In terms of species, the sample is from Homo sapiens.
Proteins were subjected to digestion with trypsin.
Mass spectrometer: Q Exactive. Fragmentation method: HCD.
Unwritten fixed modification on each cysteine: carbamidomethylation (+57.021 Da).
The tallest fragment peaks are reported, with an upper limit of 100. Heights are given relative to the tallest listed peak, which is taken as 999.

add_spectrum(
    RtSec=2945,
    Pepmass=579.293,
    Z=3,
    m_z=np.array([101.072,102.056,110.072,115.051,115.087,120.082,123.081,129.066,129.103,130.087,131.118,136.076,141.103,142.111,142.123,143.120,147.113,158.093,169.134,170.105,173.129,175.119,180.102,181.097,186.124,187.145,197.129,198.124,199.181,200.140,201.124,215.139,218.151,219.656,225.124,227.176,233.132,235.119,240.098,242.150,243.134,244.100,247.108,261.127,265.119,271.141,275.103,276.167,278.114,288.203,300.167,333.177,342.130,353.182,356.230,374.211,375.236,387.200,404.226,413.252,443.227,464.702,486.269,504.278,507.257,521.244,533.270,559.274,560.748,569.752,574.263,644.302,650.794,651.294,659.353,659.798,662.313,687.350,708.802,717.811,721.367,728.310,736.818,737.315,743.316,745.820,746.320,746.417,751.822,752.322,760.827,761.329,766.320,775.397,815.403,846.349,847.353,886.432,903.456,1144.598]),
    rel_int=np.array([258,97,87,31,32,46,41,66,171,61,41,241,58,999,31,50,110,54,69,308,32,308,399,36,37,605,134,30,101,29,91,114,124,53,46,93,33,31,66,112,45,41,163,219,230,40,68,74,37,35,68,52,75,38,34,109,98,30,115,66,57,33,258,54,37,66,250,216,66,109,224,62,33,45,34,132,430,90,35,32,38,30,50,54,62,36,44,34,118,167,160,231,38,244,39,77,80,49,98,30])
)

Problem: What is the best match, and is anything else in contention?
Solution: EYGK[+114.0429]LQQLEEQTR
Confidence in the match: 99%
Alternative assignments: none close

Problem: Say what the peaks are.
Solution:
- y1+, 175.119
- y2+, 276.167
- y3+, 404.226
- y4+, 533.270
- y5+, 662.313
- y6+, 775.397
- y7+, 903.456
- y9+, 1144.598
- b5++, 353.182
- y1-NH3+, 158.093
- y3-NH3+, 387.200
- y5-H2O+, 644.302
- y7-NH3+, 886.432
- y7-H2O++, 443.227
- y8-H2O++, 507.257
- b2-H2O+, 275.103
- b4-H2O+, 574.263
- b5-H2O+, 687.350
- b6-H2O+, 815.403
- a1+, 102.056
- a2+, 265.119
- int GK[+114.0429]L, 413.252
- Q immonium, 101.072
- Y immonium, 136.076

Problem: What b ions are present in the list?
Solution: b5.

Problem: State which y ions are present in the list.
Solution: y1, y2, y3, y4, y5, y6, y7 and y9.